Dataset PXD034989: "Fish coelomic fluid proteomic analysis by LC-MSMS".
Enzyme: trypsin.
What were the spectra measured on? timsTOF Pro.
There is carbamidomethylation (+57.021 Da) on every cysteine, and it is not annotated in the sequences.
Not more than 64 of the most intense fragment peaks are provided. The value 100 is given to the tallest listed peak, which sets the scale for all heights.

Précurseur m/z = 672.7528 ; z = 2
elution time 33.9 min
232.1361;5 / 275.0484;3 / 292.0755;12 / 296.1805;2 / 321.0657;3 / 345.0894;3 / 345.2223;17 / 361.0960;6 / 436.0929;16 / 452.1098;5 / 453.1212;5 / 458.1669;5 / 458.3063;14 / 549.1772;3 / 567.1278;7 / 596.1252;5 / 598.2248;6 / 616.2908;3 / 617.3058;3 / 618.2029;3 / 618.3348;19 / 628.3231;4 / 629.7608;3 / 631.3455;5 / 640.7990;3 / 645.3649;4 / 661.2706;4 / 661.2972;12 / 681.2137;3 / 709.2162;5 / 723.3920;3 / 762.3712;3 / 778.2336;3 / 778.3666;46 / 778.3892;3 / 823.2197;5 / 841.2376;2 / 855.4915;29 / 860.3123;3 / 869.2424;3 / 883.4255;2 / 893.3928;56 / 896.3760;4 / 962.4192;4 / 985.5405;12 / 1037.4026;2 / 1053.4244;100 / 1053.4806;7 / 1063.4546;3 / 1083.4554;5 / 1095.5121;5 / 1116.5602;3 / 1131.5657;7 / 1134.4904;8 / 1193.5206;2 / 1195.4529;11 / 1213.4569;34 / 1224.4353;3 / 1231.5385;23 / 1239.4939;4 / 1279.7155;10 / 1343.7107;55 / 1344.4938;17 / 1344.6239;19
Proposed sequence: MCCDCCLLGR
Confidence: 0.99
Mods: only the fixed ones
Theoretical neutral mass: 1343.4913 Da
Precursor mass error: -0.2 ppm
Backbone bonds with an ion: 8 of 9
Stretches of unproven order: G9-R10
Peaks accounted for:
y2 232.1361
b2 292.0755
int. CC 321.0657
y3 345.2223
int. CCD 436.0929
b3 452.1098
y4 458.3063
int. DCCL 549.1772
b4 567.1278
int. CCDC 596.1252
y9-H2O++ 598.2248
y5 618.3348
y6 778.3666
y7 893.3928
y8 1053.4244
y9-H2O 1195.4529
y9 1213.4569
precursor 1344.4938